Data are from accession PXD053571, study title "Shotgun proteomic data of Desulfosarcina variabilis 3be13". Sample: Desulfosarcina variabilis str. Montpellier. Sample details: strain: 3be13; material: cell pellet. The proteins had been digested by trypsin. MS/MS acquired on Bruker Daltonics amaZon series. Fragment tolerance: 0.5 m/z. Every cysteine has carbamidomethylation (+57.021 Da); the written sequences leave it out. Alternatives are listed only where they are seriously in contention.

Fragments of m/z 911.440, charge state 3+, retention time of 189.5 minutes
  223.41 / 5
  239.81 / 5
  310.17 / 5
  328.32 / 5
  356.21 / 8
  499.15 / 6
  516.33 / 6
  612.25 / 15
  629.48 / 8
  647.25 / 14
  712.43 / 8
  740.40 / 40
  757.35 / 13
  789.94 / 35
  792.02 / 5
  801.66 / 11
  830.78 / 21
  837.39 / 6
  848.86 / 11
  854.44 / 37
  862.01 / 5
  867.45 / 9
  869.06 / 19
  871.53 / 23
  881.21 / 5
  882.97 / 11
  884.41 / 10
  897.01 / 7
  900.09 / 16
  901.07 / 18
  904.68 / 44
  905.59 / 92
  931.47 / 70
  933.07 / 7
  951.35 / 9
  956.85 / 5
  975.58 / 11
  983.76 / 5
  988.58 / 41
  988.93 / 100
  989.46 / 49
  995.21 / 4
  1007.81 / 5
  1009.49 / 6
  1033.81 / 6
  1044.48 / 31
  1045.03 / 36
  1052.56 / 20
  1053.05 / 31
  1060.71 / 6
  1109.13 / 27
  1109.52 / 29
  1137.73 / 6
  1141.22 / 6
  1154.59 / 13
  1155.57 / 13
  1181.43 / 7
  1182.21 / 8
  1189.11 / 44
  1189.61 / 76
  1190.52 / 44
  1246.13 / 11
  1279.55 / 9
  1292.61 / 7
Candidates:
1. AGNICIQNPWPGMFQTIWGDRDR, probability 0.99
Explained intensity: 49%; Observed mass: 2731.298 Da
Peak annotations: y10++ 647.25 | y13++ 789.94 | y14++ 882.97 | y15++ 931.47 | y16++ 988.93 | y17++ 1052.56 | y18++ 1109.52 | y19++ 1189.11 | y20+++ 830.78 | y21+++ 869.06 | b4 356.21 | b5 516.33 | b6 629.48 | b7 757.35 | b8 871.53 | b10 1154.59 | b22++ 1279.55 | b5-NH3 499.15 | b6-NH3 612.25 | b8-NH3 854.44 | b9-NH3 951.35 | b15-H2O++ 848.86 | p-H2O+++ 905.59